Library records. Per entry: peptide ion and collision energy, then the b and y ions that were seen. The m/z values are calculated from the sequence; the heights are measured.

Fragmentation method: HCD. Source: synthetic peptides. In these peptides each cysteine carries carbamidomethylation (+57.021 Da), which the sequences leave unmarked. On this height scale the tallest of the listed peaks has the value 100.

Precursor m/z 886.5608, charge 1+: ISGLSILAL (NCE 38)
132.102;3 y_1,
201.123;76 b_2,
203.139;8 y_2,
258.145;100 b_3,
316.223;3 y_3,
371.229;27 b_4,
458.261;37 b_5,
571.345;10 b_6

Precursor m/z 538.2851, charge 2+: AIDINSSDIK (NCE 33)
147.113;10 y_1,
185.128;43 b_2,
260.197;21 y_2,
300.155;43 b_3,
375.224;5 y_3,
413.239;1 b_4,
462.256;7 y_4,
549.288;15 y_5,
663.331;48 y_6,
891.442;100 y_8,
1004.526;1 y_9

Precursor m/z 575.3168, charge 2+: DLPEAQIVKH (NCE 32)
156.077;36 y_1,
229.118;6 b_2,
284.172;8 y_2,
383.240;5 y_3,
412.735;1 y_7++,
461.261;100 y_8++,
496.324;4 y_4,
517.803;3 y_9++,
526.251;1 b_5,
624.383;3 y_5,
695.420;18 y_6,
824.462;11 y_7,
921.515;28 y_8

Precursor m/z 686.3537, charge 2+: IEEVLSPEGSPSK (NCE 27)
147.113;1 y_1,
234.145;2 y_2,
243.134;65 b_2,
331.198;16 y_3,
351.177;4 y_7++,
372.177;58 b_3,
394.693;2 y_8++,
418.230;3 y_4,
471.245;40 b_4,
475.251;7 y_5,
565.290;2 y_11++,
584.329;9 b_5,
604.294;2 y_6,
671.361;5 b_6,
701.346;72 y_7,
788.378;100 y_8,
901.463;86 y_9,
1000.531;33 y_10,
1129.573;60 y_11,
1258.616;10 y_12

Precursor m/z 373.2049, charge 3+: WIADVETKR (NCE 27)
175.119;19 y_1,
202.634;18 y_3++,
267.156;4 y_4++,
303.214;9 y_2,
316.690;59 y_5++,
374.203;46 y_6++,
404.262;57 y_3,
409.722;100 y_7++,
466.264;45 y_8++,
486.235;2 b_4,
533.304;77 y_4,
632.373;36 y_5,
747.400;52 y_6,
818.437;33 y_7

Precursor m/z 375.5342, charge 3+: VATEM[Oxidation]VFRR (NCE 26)
171.113;10 b_2,
175.119;4 y_1,
362.700;4 y_5++,
427.221;6 y_6++,
477.745;77 y_7++,
513.263;100 y_8++

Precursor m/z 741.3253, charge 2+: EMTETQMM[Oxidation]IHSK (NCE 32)
147.113;16 y_1,
234.145;71 y_2,
261.090;47 b_2,
362.138;20 b_3,
371.204;100 y_3,
484.288;35 y_4,
491.181;12 b_4,
496.239;24 y_8++,
560.760;6 y_9++,
611.284;29 y_10++,
631.323;31 y_5,
762.364;73 y_6,
890.422;43 y_7,
991.470;80 y_8,
1120.513;41 y_9,
1221.560;51 y_10

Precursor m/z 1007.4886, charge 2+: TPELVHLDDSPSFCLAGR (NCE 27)
175.119;27 y_1,
199.108;18 b_2,
328.150;27 b_3,
441.234;64 b_4,
540.303;55 b_5,
576.292;18 y_5,
677.362;45 b_6,
737.841;91 y_13++,
787.375;18 y_14++,
790.446;45 b_7,
843.917;27 y_15++,
905.473;18 b_8,
907.445;45 y_8,
908.438;36 y_16++,
994.477;100 y_9,
1020.500;36 b_9,
1109.504;36 y_10,
1224.531;91 y_11,
1337.615;73 y_12,
1474.674;100 y_13,
1573.743;18 y_14